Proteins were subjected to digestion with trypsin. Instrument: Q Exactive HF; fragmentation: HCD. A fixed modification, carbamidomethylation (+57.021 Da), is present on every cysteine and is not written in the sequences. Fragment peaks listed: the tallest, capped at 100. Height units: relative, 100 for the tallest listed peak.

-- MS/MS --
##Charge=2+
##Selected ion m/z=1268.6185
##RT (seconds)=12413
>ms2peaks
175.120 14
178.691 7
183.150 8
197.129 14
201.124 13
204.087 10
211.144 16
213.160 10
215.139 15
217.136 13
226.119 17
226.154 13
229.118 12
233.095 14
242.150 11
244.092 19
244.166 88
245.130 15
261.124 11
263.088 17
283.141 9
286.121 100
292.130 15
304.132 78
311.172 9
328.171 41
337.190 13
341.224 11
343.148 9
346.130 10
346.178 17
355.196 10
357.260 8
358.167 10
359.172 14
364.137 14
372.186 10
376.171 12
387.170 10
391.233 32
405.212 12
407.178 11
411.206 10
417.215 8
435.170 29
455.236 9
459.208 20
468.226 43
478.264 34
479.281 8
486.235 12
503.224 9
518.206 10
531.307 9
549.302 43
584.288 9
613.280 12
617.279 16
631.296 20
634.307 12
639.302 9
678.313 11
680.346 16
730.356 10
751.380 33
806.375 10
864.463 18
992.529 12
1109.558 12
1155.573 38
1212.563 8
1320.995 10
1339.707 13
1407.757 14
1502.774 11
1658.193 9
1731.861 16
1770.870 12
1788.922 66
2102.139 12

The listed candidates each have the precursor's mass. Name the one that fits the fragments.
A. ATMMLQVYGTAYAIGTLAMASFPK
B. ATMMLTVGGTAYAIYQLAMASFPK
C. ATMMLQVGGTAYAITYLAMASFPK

B

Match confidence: confident
Annotation: 197.13 is int LT-H2O, 201.12 is int TV, 215.14 is int LT, 217.14 is int ML-CO, 226.15 is y2-H2O, 233.10 is int TM, 242.15 is int QL, 244.17 is y2, 245.13 is int ML, 263.09 is int MM, 286.12 is b3-H2O, 292.13 is int YQ, 304.13 is b3, 328.17 is int MLT-H2O, 346.18 is int MLT, 364.14 is int TMM, 376.17 is int MML, 391.23 is y3, 405.21 is int IYQ, 407.18 is a4, 435.17 is b4, 478.26 is y4, 549.30 is y5, 631.30 is b6-H2O, 680.35 is y6, 730.36 is b7-H2O, 751.38 is y7, 864.46 is y8, 992.53 is y9, 1155.57 is y10, 1339.71 is y12, 1502.77 is y13, 1731.86 is y16, 1770.87 is y17-H2O, 1788.92 is y17, 2102.14 is y20